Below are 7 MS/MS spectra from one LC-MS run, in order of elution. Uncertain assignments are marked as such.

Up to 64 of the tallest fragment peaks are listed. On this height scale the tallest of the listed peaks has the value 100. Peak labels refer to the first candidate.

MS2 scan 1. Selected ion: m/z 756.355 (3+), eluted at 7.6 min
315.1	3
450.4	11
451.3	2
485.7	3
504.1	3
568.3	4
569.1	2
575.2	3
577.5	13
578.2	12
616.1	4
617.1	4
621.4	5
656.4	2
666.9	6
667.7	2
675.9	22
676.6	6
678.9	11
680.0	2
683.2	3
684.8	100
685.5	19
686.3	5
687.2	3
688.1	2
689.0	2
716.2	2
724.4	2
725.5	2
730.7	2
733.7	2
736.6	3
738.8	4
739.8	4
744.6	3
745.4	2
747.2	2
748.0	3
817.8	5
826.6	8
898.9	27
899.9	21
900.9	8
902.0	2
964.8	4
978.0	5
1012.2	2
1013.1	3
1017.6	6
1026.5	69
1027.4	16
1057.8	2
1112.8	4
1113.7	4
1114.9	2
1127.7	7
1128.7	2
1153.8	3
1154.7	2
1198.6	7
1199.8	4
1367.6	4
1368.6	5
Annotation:
mz,ion
450.4,y_8++
485.7,y_9++
621.4,y_12++
675.9,b_13-H2O++
678.9,y_19-H2O+++
684.8,b_13++ or y_19+++
826.6,b_16++
978.0,y_18++
1026.5,b_9+ or y_19++
1368.6,b_13+
Best candidate: SQPPEKTEESPSAPDAPTC[Propionamide]PK
Certainty: confident
Runners-up: none close
Modifications: propionamide on C19 | Intensity explained: 47% | Bonds covered: 5 of 20 | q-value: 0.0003 | Taxon: Homo sapiens | Stretches of unproven order: S1-P3, P4-E9, S10-S12, P14-A16, P17-K21

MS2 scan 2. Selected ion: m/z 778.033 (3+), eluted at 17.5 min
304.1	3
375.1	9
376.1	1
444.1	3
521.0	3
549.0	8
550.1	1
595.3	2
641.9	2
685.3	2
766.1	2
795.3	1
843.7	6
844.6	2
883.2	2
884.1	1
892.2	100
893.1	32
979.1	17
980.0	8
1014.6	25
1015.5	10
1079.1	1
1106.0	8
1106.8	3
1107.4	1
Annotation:
mz,ion
304.1,b_2+
375.1,b_3+
376.1,b_3+ isotope
549.0,b_4+
550.1,b_4+ isotope
685.3,y_14++
892.2,b_17++ or y_18++
979.1,y_19++
1107.4,b_10+
Best candidate: C[Propionamide]EAC[Propionamide]PPGYSGPTHQGVGLAFAK
Certainty: fairly confident
Runners-up: none close
Modifications: propionamide on C1 and propionamide on C4 | Intensity explained: 57% | Bonds covered: 5 of 21 | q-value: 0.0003 | Taxon: Homo sapiens | Stretches of unproven order: C1-E2, P5-Y8, S9-G10, P11-K22

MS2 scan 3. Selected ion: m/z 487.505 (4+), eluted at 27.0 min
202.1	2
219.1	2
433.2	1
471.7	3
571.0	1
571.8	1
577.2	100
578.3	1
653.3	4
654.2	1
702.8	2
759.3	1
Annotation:
mz,ion
219.1,b_2+
577.2,y_14+++
653.3,y_10++
Best candidate: AM[Oxidation]PNLVSLHLQHC[Propionamide]QIR
Certainty: fairly confident
Runners-up: none close
Modifications: oxidation on M2 and propionamide on C13 | Intensity explained: 88% | Bonds covered: 2 of 15 | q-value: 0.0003 | Taxon: Homo sapiens | Stretches of unproven order: A1-M2, P3-V6, S7-R16

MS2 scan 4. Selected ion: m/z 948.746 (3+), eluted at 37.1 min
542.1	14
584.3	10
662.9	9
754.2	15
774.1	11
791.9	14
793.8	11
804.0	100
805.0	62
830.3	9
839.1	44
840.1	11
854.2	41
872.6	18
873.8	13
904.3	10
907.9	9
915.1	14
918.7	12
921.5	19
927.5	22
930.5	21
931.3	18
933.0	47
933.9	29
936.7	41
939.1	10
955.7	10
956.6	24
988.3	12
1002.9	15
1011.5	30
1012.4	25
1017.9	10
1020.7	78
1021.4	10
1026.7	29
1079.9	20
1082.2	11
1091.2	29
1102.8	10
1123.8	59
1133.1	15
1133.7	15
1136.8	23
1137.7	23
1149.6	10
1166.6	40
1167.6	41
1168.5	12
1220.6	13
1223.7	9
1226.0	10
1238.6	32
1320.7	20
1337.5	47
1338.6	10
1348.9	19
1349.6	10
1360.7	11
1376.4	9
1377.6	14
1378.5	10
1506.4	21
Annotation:
mz,ion
754.2,b_13++
854.2,b_15++
921.5,b_7-H2O+
956.6,b_17++
1021.4,b_18++
1133.7,b_21++
1149.6,b_10-H2O+
1167.6,b_10+
1168.5,b_10+ isotope
1349.6,b_25++ or a_12+
1360.7,b_12-NH3+
1377.6,b_12+
1378.5,b_12+ isotope
Best candidate: NM[Oxidation]NC[Propionamide]IEM[Oxidation]GGNPLENSGFEPGAFDGLK
Certainty: fairly confident
Runners-up: none close
Modifications: oxidation on M2, propionamide on C4 and oxidation on M7 | Intensity explained: 16% | Bonds covered: 7 of 25 | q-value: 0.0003 | Taxon: Homo sapiens | Stretches of unproven order: N1-N10, P11-L12, N14-S15, G16-F17, P19-A21, F22-K26

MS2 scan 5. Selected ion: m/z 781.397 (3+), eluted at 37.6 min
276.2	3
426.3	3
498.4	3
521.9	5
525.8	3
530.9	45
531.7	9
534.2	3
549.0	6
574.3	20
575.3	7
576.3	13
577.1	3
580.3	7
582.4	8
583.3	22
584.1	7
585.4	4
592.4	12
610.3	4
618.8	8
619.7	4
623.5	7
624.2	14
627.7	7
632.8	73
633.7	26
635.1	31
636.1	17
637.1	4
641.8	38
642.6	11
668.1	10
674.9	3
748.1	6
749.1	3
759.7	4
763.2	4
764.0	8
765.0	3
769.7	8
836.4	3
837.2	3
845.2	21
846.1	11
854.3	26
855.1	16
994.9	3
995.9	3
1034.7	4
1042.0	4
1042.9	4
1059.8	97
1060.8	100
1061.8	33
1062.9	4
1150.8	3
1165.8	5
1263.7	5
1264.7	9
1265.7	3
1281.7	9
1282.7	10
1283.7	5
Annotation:
mz,ion
276.2,y_2+
498.4,b_9++
530.9,y_9++
549.0,b_10++
583.3,b_11-H2O++
592.4,b_11++
624.2,y_11++
632.8,b_12-H2O++
635.1,y_5+
641.8,b_12++
759.7,y_14++
1060.8,y_9+
1061.8,y_9+ isotope
1264.7,b_12-H2O+
1265.7,b_12-H2O+ isotope
1282.7,b_12+
1283.7,b_12+ isotope
Best candidate: VVHC[Propionamide]SDLGLTSVPTNIPFDTR
Certainty: fairly confident
Runners-up: none close
Modifications: propionamide on C4 | Intensity explained: 48% | Bonds covered: 7 of 20 | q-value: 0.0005 | Taxon: Homo sapiens | Stretches of unproven order: V1-L7, G8-L9, P13-I16, P17-D19, T20-R21

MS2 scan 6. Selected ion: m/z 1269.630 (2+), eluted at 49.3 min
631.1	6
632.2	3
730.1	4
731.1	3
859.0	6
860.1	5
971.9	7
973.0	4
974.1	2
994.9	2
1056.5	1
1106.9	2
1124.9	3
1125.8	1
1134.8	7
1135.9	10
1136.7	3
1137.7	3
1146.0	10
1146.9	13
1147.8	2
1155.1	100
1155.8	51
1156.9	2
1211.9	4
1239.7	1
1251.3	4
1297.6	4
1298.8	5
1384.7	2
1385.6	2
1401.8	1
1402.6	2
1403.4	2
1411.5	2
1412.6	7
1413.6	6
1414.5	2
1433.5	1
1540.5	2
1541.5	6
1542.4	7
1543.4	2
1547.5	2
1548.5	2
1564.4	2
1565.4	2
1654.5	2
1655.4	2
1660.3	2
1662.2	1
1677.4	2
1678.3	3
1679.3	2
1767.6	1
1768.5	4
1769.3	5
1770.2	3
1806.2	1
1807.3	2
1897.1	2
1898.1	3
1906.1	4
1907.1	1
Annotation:
mz,ion
730.1,y_6+
1134.8,y_18++
1660.3,y_14-H2O+
1678.3,y_14+
1679.3,y_14+ isotope
Best candidate: LGVLYWKLDADKYENDPELEK
Certainty: tentative
Runners-up: GSVRIEKNNELC[Propionamide]YLATIDWSR (doubtful)
Different peptides fit this precursor.

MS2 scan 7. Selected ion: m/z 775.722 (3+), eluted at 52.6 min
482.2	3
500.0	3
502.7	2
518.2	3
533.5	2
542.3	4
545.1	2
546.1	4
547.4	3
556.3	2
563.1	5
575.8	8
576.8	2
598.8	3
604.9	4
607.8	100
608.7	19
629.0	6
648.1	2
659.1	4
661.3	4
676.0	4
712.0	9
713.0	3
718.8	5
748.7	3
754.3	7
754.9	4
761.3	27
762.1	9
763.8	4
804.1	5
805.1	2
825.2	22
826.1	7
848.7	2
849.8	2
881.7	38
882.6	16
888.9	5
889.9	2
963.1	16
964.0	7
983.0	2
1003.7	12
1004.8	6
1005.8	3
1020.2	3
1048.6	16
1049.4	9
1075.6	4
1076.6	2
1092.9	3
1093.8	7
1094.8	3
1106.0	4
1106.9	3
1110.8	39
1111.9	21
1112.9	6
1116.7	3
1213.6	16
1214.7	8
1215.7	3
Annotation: no ion series assigned
Best candidate: no confident match

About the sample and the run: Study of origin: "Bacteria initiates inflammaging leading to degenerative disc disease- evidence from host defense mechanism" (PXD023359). Sample: Homo sapiens. Sample details: clinical group: normal disc. The sample was digested using trypsin. Peptides were fragmented with CID and the spectra were recorded on LTQ Orbitrap Velos. Low-resolution MS/MS; allow 0.5 m/z on fragment masses.